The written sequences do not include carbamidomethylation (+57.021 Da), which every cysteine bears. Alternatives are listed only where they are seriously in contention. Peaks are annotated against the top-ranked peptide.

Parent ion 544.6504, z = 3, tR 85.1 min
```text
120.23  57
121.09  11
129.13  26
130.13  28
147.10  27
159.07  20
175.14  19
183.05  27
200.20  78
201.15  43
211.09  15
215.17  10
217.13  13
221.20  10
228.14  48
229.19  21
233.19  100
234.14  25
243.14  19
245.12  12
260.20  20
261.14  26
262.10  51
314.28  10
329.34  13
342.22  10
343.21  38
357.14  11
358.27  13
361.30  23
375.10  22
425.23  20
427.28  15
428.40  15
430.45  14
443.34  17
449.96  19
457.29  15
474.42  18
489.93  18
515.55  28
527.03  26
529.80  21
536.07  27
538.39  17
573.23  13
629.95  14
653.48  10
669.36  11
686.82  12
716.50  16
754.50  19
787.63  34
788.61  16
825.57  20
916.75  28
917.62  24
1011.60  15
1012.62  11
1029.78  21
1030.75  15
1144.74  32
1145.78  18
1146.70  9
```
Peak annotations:
147.10	y(1)+ +K
260.20	y(2)+ +L
361.30	y(3)+ +T
474.42	y(4)+ +L
787.63	y(7)+ +ANK
1029.78	y(9)+ +LE
515.55	y(9)++
1144.74	y(10)+ +D
573.23	y(10)++
261.14	b(2)+ +LF
375.10	b(3)+ +N
129.13	y(1)-H2O+
130.13	y(1)-NH3+
358.27	b(3)-NH3+
233.19	a(2)+
243.14	b(2)-H2O+ or y(2)-NH3+
449.96	b(8)-H2O++ or y(8)-H2O++
686.82	y(12)++ or b(12)++
716.50	y(6)+ or b(6)+
916.75	y(8)+ or b(8)+
120.23	Imm-F
788.61	y(7)+ isotope
1030.75	y(9)+ isotope
1145.78	y(10)+ isotope
Hits: {"LFNLDLEANKLTLK": "99%"}
Theoretical neutral mass: 1630.9294 Da
Mass error: -0.0 ppm
Explained intensity: 43%
Backbone bonds with an ion: 9 of 13
Source protein: 6-phosphogluconolactonase (FOXG_10324, A0A0J9VG67)
Location: 95-108
Species: Fusarium oxysporum
Measured neutral mass: 1630.929 Da
Order taken from the database: L1-F2, L6-E7, A8-K10

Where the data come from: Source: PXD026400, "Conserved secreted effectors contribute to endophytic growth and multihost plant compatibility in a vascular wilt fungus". Taxonomy: Fusarium oxysporum f. sp. lycopersici 4287. Apoplastic fluid or culture filtrate concentrated on 3 kDa cutoff Amicon columns, separated by SDS-PAGE, gel pieces excised and in-gel trypsin digested; LC-MS/MS on LTQ Orbitrap Elite. Conditions of this sample: strain: 4287; extract: secreted proteins, 3 kDa cutoff concentrate, in-gel trypsin digest. For digestion, trypsin was used. Note that the instrument was LTQ Orbitrap Elite. Fragment masses are of low resolution, good to about 0.5 m/z.